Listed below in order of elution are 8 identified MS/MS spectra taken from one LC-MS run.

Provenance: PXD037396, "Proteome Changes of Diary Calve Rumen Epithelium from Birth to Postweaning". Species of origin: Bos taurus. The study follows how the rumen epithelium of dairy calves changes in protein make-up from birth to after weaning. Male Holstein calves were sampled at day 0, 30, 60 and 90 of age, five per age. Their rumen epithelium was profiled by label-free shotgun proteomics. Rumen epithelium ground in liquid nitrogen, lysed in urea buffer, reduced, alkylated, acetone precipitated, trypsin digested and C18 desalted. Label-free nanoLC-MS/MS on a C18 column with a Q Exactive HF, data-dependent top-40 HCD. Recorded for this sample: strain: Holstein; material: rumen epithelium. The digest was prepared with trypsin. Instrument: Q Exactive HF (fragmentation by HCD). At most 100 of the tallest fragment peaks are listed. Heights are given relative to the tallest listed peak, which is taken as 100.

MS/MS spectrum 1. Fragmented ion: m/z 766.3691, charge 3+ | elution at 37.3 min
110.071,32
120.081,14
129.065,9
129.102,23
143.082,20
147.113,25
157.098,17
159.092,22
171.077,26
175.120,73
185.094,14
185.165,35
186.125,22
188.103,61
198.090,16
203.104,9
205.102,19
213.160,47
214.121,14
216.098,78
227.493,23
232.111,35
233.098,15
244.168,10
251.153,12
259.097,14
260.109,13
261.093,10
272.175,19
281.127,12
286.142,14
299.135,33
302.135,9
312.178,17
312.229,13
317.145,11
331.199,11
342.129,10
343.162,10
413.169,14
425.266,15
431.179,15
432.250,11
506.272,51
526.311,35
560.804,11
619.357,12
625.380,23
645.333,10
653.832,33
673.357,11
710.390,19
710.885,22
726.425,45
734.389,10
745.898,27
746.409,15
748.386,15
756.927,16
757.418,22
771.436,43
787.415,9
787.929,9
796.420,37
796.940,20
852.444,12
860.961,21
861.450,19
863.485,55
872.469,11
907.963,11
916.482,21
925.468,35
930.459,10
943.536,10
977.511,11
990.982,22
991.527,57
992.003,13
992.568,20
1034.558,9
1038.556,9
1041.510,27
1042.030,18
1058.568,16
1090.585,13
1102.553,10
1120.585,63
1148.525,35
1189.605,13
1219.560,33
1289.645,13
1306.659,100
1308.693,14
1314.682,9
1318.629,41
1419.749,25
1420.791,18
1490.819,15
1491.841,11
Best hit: NTTMEETAIWEQHTVTLHR
Est. probability: 99%
Chemical formula: C98H153N29O33S
Matched intensity: 44%
Backbone bonds with an ion: 15 of 18
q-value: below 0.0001
Protein match: Zona occludens protein 1 (TJP1, A0AAA9S4Y0)
Protein's organism: Bos taurus
Neutral mass: 2296.085 Da
Fragment matches:
imm H: 110.07
imm W: 159.09
y1: 175.12
internal-TT-H2O: 185.09
a2: 188.10
b2-H2O: 198.09
internal-TT: 203.10
b2: 216.10
b3-H2O: 299.14
internal-ETA: 302.14
y2: 312.18
b3: 317.15
y3: 425.27
internal-EETA: 431.18
y7^2+: 432.25
y4: 526.31
y9^2+: 560.80
y5: 625.38
y10^2+: 653.83
y6: 726.43
y12^2+: 745.90
y13-H2O^2+: 787.42
y13^2+: 796.42
y7: 863.49
y15^2+: 925.47
y16^2+: 990.98
y17^2+: 1041.51
y9: 1120.59
y10-NH3: 1289.65
y10: 1306.66
y11: 1419.75

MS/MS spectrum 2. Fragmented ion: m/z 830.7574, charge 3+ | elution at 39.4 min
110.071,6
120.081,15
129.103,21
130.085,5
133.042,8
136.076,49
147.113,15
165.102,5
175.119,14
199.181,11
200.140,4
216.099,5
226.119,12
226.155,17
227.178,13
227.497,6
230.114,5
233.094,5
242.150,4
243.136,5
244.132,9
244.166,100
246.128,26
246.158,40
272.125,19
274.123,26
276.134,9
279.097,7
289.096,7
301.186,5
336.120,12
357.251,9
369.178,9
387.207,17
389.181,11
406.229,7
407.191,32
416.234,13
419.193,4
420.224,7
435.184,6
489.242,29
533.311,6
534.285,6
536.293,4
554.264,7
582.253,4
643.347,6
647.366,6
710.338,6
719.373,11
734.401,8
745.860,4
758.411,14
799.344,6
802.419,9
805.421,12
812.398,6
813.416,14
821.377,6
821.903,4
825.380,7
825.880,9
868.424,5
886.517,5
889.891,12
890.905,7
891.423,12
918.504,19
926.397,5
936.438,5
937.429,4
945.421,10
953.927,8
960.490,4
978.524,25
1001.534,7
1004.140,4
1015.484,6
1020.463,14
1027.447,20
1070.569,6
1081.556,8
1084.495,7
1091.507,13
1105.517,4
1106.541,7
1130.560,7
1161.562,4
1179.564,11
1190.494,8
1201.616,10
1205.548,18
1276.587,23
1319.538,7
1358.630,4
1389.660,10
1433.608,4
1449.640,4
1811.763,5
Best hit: KAPQGPPEIYSDTQFPSLQSTAK
Est. probability: 99%
Chemical formula: C111H172N28O37
Matched intensity: 20%
Backbone bonds with an ion: 11 of 22
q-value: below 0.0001
Protein match: CDV3 homolog (CDV3, E1BEM3)
Protein's organism: Bos taurus
Neutral mass: 2489.250 Da
Fragment matches:
imm F: 120.08
y1-H2O: 129.10
y1-NH3: 130.09
imm Y: 136.08
y1: 147.11
b2: 200.14
y3-H2O: 301.19
y4: 406.23
y8^2+: 416.23
y5: 534.29
y6: 647.37
y7: 734.40
b8: 805.42
b15-NH3^2+: 821.90
b9: 918.50
y9: 978.52
b10: 1081.56

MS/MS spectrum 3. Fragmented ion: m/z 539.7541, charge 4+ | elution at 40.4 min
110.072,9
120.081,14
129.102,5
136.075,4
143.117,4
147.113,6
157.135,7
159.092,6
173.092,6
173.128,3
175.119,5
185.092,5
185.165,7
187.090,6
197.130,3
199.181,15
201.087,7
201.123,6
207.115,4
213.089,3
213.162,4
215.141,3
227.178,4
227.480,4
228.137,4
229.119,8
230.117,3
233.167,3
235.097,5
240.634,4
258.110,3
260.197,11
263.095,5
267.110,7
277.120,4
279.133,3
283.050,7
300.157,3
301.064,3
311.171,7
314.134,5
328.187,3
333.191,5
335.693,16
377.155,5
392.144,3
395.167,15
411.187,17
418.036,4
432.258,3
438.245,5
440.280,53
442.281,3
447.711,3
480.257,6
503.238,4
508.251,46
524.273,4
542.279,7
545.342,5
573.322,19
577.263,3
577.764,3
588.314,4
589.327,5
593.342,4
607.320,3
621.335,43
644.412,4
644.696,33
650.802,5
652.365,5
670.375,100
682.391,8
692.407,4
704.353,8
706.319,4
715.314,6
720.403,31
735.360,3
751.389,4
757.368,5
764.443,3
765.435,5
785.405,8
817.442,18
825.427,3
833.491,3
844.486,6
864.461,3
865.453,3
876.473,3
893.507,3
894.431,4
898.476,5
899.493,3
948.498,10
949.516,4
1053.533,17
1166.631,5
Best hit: AEVQEGLEFMQHSEAHWK
Est. probability: 90%
Chemical formula: C95H138N26O30S
Matched intensity: 14%
Backbone bonds with an ion: 9 of 17
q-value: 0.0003
Neutral mass: 2154.987 Da
Fragment matches:
imm H: 110.07
imm F: 120.08
y1-H2O: 129.10
y1: 147.11
imm W: 159.09
a2: 173.09
b2: 201.09
b3: 300.16
y2: 333.19
b4-NH3: 411.19
y7^2+: 447.71
y8-NH3^2+: 503.24
y9^2+: 577.26
y9^2+ M+1: 577.76
y10^2+: 650.80
y11-H2O^2+: 706.32
y11^2+: 715.31
y6: 757.37
y7: 894.43
Likely co-fragmented peptide: HEQILVLDPPTDLK, 3+, precursor 539.97. Ions: y2 260.20, b2 267.11, b3 395.17, b4 508.25, y5 573.32, b5 621.34, y6 670.38, b6 720.40, y7 785.41, b7 833.49

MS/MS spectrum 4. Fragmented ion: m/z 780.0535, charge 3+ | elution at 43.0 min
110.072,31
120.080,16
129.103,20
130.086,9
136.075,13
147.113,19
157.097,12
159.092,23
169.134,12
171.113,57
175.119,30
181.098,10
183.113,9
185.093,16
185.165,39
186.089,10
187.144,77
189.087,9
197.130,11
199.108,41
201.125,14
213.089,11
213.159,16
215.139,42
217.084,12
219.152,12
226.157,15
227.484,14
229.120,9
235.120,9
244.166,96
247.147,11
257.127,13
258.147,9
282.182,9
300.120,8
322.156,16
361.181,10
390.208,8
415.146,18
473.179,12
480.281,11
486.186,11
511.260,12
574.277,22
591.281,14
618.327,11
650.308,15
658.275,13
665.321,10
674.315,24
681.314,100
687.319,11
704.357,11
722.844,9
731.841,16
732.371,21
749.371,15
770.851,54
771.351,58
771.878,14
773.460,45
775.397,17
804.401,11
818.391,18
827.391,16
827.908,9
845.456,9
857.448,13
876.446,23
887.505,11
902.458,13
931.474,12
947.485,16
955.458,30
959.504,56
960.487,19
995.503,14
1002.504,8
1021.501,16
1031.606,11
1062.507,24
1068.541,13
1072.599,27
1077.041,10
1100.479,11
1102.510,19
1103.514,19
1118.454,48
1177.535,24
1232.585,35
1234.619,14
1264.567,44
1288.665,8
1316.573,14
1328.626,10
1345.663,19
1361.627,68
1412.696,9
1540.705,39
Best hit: LVSEGQALPDMEIHLQTDADR
Est. probability: 90%
Chemical formula: C98H160N28O36S
Matched intensity: 18%
Backbone bonds with an ion: 9 of 20
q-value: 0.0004
Protein match: Heat shock protein 75 kDa, mitochondrial (TRAP1, Q2TBI4)
Protein's organism: Bos taurus
Neutral mass: 2337.139 Da
Fragment matches:
imm H: 110.07
y1: 175.12
y3^2+: 181.10
a2: 185.17
b2: 213.16
b3-H2O: 282.18
y3: 361.18
y13^2+: 770.85
y13^2+ M+1: 771.35
y7: 818.39
y14^2+: 827.39
y8: 955.46
y9: 1068.54
y11: 1328.63
y13: 1540.71

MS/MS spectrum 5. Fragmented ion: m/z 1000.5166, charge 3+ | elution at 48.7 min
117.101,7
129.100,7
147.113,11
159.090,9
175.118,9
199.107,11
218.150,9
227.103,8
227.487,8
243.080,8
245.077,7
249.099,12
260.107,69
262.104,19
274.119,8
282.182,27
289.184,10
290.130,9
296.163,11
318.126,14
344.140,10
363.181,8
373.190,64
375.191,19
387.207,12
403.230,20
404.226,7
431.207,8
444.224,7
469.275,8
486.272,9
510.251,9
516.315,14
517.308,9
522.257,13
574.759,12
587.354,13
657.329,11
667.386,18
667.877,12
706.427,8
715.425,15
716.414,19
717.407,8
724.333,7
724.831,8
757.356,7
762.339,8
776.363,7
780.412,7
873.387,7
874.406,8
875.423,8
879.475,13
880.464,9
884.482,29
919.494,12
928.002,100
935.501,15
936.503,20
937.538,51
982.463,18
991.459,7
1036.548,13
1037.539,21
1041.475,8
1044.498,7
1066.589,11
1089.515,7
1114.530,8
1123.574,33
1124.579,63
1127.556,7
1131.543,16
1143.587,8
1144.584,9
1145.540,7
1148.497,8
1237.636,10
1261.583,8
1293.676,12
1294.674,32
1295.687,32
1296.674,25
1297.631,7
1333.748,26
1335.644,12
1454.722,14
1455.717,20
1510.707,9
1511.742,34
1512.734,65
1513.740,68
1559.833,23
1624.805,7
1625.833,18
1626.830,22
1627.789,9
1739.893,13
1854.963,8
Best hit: WMLQTLNEEPPTPEPAVEPPRTPELK
Est. probability: 90%
Chemical formula: C135H211N33O42S
Matched intensity: 27%
Backbone bonds with an ion: 9 of 25
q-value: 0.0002
Protein match: Thioredoxin domain-containing protein 5 (TXNDC5, A0A3Q1LUG9)
Protein's organism: Bos taurus
Neutral mass: 2998.528 Da
Fragment matches:
y1-H2O: 129.10
y1: 147.11
imm W: 159.09
a2: 290.13
internal-PPT: 296.16
b2: 318.13
internal-MLQ: 373.19
b3: 431.21
y8^2+: 469.28
internal-PPTPE: 522.26
y12^2+: 667.39
y14^2+: 780.41
y16^2+: 879.48
y17-NH3^2+: 919.49
y17^2+: 928.00
y8: 937.54
y9: 1066.59
b9: 1145.54
b23-NH3^2+: 1297.63
y12: 1333.75
y14: 1559.83
y17: 1854.96

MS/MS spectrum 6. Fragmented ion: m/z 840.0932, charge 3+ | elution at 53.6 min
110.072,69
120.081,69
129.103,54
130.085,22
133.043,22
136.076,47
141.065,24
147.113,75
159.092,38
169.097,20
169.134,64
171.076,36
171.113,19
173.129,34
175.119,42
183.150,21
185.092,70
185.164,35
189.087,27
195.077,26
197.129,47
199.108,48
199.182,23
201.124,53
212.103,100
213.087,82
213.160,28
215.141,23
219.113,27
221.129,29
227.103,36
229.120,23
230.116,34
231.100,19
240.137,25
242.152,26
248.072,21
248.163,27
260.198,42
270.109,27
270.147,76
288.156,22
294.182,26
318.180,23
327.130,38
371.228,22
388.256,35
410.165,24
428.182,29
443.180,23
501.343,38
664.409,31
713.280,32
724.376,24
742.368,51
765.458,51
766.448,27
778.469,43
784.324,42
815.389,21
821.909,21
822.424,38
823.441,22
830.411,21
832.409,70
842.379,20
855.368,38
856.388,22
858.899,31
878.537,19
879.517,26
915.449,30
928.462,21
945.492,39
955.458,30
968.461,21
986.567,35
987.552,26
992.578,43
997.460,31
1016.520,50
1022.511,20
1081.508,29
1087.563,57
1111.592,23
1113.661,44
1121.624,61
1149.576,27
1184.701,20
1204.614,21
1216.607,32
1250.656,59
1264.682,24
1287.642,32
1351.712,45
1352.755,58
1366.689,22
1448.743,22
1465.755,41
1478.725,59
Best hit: GTAFVTLLNGEQAEAAISAFHQSR
Est. probability: 90%
Chemical formula: C110H172N32O36
Matched intensity: 18%
Backbone bonds with an ion: 8 of 23
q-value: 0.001
Protein match: Ribonucleoprotein PTB-binding 1 (RAVER1, A0A3Q1MGH1)
Protein's organism: Bos taurus
Neutral mass: 2517.258 Da
Fragment matches:
imm H: 110.07
imm F: 120.08
b2-H2O: 141.07
y1: 175.12
b3-H2O: 212.10
b3: 230.12
y7: 832.41
y8-NH3: 928.46
y8: 945.49
y9: 1016.52
y10: 1087.56
y11: 1216.61
y12: 1287.64

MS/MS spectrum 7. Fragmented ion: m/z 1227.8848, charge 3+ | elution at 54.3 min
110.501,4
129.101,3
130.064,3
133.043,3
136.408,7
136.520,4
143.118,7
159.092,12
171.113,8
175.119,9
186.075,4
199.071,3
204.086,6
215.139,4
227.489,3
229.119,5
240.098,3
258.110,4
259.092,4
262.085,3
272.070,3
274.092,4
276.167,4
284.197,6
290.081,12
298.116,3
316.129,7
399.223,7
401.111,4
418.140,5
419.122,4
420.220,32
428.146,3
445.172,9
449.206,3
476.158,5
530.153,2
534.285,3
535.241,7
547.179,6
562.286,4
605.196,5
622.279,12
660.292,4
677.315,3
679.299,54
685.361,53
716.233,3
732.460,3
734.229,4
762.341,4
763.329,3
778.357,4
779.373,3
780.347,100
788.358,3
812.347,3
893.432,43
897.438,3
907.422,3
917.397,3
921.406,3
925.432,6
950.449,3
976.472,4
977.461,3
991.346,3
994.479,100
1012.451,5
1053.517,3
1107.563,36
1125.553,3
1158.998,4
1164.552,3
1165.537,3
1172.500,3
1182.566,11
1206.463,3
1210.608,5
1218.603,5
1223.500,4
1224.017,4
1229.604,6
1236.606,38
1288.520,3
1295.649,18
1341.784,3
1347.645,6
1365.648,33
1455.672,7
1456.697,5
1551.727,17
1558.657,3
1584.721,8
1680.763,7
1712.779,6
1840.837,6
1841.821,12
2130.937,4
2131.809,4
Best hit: GLIDYDTFKELC(+57.02)EQEC(+57.02)EWEEITITGSDGSTR
Est. probability: 99%
Chemical formula: C156H237N39O60S2
Matched intensity: 79%
Backbone bonds with an ion: 28 of 30
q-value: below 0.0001
Protein match: Desmoplakin (DSP, E1BKT9)
Protein's organism: Bos taurus
Neutral mass: 3680.633 Da
Fragment matches:
imm C(cam): 133.04
a2: 143.12
imm W: 159.09
b2: 171.11
y1: 175.12
internal-IT: 215.14
internal-ID: 229.12
internal-EQ-H2O: 240.10
internal-EQ: 258.11
internal-EE: 259.09
internal-C(+57.02)E-CO: 262.09
internal-C(+57.02)E-H2O: 272.07
y2: 276.17
b3: 284.20
internal-C(+57.02)E: 290.08
internal-EW-H2O: 298.12
internal-EW: 316.13
b4: 399.22
internal-EC(+57.02)E-H2O: 401.11
internal-C(+57.02)EQ: 418.14
internal-EC(+57.02)E: 419.12
y4: 420.22
internal-EWE: 445.17
internal-C(+57.02)EW: 476.16
y5: 535.24
internal-C(+57.02)EQE: 547.18
b5: 562.29
y6: 622.28
b6: 677.32
y7: 679.30
y8-H2O: 762.34
y8-NH3: 763.33
b7: 778.36
y8: 780.35
y9: 893.43
a8: 897.44
b8-H2O: 907.42
b15^2+: 921.41
b8: 925.43
y10-H2O: 976.47
y10-NH3: 977.46
y10: 994.48
b9: 1053.52
y11: 1107.56
b18^2+: 1159.00
b10-H2O: 1164.55
b10-NH3: 1165.54
b10: 1182.57
y12-H2O: 1218.60
b19^2+: 1223.50
y12: 1236.61
b11: 1295.65
y13-H2O: 1347.65
y13: 1365.65
b12: 1455.67
y14: 1551.73
b13: 1584.72
y15: 1680.76
b14: 1712.78
b15: 1841.82

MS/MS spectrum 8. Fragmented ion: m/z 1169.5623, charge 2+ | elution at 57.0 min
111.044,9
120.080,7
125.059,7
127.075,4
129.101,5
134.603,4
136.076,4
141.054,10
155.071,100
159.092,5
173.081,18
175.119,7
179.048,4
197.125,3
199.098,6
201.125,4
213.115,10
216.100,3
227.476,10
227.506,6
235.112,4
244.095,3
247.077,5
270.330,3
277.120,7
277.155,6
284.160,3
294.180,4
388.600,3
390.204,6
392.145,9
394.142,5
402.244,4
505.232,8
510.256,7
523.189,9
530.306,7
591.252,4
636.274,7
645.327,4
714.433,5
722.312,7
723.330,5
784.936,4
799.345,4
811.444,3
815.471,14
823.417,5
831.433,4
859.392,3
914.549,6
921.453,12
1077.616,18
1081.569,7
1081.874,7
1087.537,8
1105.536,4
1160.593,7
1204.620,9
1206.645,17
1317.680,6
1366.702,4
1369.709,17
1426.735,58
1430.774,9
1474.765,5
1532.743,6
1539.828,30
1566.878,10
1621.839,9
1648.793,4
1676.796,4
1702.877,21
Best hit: MDFELYLGYEYVTALQNLR
Est. probability: 90%
Chemical formula: C108H160N24O32S
Matched intensity: 40%
Backbone bonds with an ion: 15 of 18
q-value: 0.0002
Protein match: Serotransferrin (TF, Q29443)
Protein's organism: Bos taurus
Neutral mass: 2337.110 Da
Fragment matches:
imm F: 120.08
imm Y: 136.08
y1: 175.12
b2: 247.08
internal-FEL: 390.20
internal-DFE: 392.15
b3: 394.14
y3: 402.24
internal-DFEL: 505.23
b4: 523.19
y4: 530.31
b5: 636.27
y6: 714.43
b6: 799.35
y7: 815.47
y8: 914.55
y9: 1077.62
y10: 1206.65
y11: 1369.71
y12: 1426.74
y13: 1539.83
y14: 1702.88